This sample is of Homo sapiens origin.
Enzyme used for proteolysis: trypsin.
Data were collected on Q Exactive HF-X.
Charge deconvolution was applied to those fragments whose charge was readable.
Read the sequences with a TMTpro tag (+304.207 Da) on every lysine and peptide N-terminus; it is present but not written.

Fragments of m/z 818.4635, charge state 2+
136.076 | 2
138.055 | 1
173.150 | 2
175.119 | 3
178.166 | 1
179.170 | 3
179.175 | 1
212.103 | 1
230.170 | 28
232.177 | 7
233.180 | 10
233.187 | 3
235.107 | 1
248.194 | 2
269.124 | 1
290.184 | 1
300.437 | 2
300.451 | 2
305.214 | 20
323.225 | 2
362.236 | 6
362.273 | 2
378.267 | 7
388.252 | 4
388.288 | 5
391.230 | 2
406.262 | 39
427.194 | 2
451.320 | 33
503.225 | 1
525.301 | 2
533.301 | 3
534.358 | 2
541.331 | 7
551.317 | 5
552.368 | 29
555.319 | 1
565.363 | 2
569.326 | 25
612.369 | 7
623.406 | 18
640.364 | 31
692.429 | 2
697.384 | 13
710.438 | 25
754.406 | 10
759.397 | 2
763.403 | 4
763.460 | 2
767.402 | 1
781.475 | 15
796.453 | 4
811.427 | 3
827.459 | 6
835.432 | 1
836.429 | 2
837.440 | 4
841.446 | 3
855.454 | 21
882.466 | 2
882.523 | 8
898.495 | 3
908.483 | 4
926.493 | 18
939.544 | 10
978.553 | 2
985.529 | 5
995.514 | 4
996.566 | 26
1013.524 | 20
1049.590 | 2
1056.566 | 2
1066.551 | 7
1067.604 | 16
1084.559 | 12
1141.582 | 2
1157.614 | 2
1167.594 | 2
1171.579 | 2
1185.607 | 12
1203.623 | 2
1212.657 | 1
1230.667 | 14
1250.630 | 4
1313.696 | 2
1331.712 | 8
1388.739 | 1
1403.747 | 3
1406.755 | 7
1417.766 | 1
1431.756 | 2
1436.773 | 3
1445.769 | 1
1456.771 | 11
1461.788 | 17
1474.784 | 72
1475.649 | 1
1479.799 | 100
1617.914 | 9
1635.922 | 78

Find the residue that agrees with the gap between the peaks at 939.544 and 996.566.
The residue matching the gap of 57.022 is glycine (G), residue mass 57.021.

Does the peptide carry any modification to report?
None to report.

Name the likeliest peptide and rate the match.
* TYAGGTASATK | 99%

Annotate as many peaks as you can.
451.320  y1
552.368  y2
623.406  y3
710.438  y4
781.475  y5
882.523  y6
939.544  y7
996.566  y8
1067.604  y9
1230.667  y10
406.262  b1
569.326  b2
640.364  b3
697.384  b4
754.406  b5
855.454  b6
926.493  b7
1013.524  b8
1084.559  b9
1185.607  b10
534.358  y2-H2O
692.429  y4-H2O
763.460  y5-H2O
978.553  y8-H2O
1049.590  y9-H2O
525.301  y9-H2O++
1212.657  y10-H2O
551.317  b2-H2O
837.440  b6-H2O
908.483  b7-H2O
995.514  b8-H2O
1066.551  b9-H2O
1167.594  b10-H2O
378.267  a1
541.331  a2
612.369  a3
827.459  a6
898.495  a7
985.529  a8
1056.566  a9
1157.614  a10
1635.922  p
235.107  internal-YA
136.076  imm Y
305.214  tag ion

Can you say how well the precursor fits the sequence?
theoretical_mz=818.4635; error=0.0 ppm.

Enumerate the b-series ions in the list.
b1, b2, b3, b4, b5, b6, b7, b8, b9 and b10.

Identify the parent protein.
Isoform 5 of Calpastatin (CAST, P20810-5), residues 60 to 70.

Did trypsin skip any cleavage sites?
None.